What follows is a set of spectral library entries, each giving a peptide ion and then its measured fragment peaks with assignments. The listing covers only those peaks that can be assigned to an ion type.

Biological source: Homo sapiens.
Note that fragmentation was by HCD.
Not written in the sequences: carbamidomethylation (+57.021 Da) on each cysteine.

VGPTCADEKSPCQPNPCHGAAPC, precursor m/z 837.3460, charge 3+
BEGIN PEAKS
129.102; 3 a(2),
157.097; 3 b(2),
171.112; 4 PT-28 internal,
179.048; 8 y(1),
199.107; 4 PT internal,
212.103; 3 PN internal,
276.100; 100 y(2),
337.187; 3 b(4)-18,
347.138; 11 y(3),
540.719; 10 y(10)(2+),
594.245; 7 PCHGAA internal,
612.255; 3 y(6),
701.293; 3 b(7),
715.802; 4 b(13)(2+),
733.289; 3 y(13)(2+),
785.317; 15 y(21)(3+),
804.318; 3 y(22)(3+),
831.342; 3 precursor-18(3+),
869.337; 16 y(8),
905.372; 5 y(16)(2+),
958.426; 3 b(9),
962.886; 5 y(17)(2+),
963.389; 7 y(17)(2+) isotope,
983.376; 4 y(9),
998.402; 8 y(18)(2+),
1045.460; 7 b(10),
1078.420; 10 y(19)(2+),
1078.922; 15 y(19)(2+) isotope,
1080.431; 30 y(10),
1109.460; 5 b(21)-17(2+),
1117.969; 34 b(21)(2+),
1128.944; 8 y(20)(2+),
1177.466; 3 y(21)(2+),
1205.981; 5 y(22)(2+),
1430.609; 5 b(13),
1465.570; 5 y(13),
1552.605; 3 y(14)
END PEAKS
Probability correct: 0.99

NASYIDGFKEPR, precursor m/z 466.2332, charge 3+
BEGIN PEAKS
120.081; 19 imm. F,
136.076; 71 imm. Y,
158.093; 45 a(2),
175.119; 31 y(1),
186.088; 16 b(2),
223.108; 60 SY-28 internal,
251.103; 22 SY internal,
255.145; 10 y(2)-17,
272.172; 100 y(2),
333.192; 12 GFK internal,
367.203; 32 y(6)(2+),
401.215; 16 y(3),
424.717; 42 y(7)(2+),
481.258; 22 y(8)(2+),
529.310; 28 y(4),
562.792; 12 y(9)(2+),
676.382; 8 y(5),
733.400; 44 y(6),
848.425; 71 y(7),
961.510; 33 y(8)
END PEAKS
Probability correct: 0.99

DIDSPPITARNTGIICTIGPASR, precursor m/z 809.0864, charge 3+
BEGIN PEAKS
201.123; 69 a(2),
203.066; 4 DS internal,
229.118; 25 b(2),
344.146; 19 b(3),
430.242; 7 y(4),
431.175; 10 b(4),
487.260; 15 y(5),
600.340; 8 y(6),
669.827; 4 b(13)(2+),
701.396; 8 y(7),
844.442; 21 y(16)(2+),
861.414; 13 y(8),
949.516; 52 y(18)(2+),
974.510; 10 y(9),
989.520; 9 b(19)-18(2+),
998.042; 100 y(19)(2+),
1041.554; 45 y(20)(2+),
1090.071; 5 y(21)-18(2+),
1099.067; 76 y(21)(2+)
END PEAKS
Probability correct: 0.99